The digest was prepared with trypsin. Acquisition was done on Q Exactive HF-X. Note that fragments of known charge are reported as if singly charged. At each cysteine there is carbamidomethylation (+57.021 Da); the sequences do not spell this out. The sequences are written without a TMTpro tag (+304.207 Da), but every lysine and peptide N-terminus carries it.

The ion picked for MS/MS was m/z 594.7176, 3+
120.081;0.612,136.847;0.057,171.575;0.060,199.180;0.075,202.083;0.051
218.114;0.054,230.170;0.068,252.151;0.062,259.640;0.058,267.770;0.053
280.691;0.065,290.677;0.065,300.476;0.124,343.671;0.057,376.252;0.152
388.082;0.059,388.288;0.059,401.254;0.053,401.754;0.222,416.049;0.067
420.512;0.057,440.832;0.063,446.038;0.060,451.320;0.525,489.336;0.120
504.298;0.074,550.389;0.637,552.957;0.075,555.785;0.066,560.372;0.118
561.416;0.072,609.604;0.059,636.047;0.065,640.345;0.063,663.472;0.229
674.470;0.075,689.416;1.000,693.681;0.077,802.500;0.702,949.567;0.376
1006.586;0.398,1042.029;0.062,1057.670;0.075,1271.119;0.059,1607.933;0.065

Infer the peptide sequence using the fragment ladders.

For the precursor at m/z 594.7176 in charge state 3+, the neutral mass is 1781.131 Da.

In the y series, reading runs from the C-terminus and begins at water plus a proton (19.018):
y1 451.320: +432.302 = K(+304.21)
y2 550.389: +99.069 = V
y3 663.472: +113.083 = L/I
From the last y ion to the intact peptide (MH+): 1118.67 = a gap, left open

Starting from a proton (1.007), the b series reads from the N-terminus:
b1 376.252: +375.245 = A with the terminal +304.21
b2 489.336: +113.084 = L/I
b3 560.372: +71.036 = A
b4 689.416: +129.044 = E
b5 802.500: +113.084 = L/I
b6 949.567: +147.067 = F
b7 1006.586: +57.019 = G

From b 1006.586, y 663.472 and the neutral mass: 113.09 = L/I

Matched peptide: ALAELFGLLVK. Calculated mass: 1781.131 Da. These steps cannot tell L from I.

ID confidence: 99%
Marked peaks: {"b4+": 689.416, "b5+": 802.500, "y2+": 550.389, "immonium F": 120.081, "y1+": 451.320, "b7+": 1006.586, "b6+": 949.567, "y3+": 663.472, "b1+": 376.252, "b2+": 489.336, "b3+": 560.372}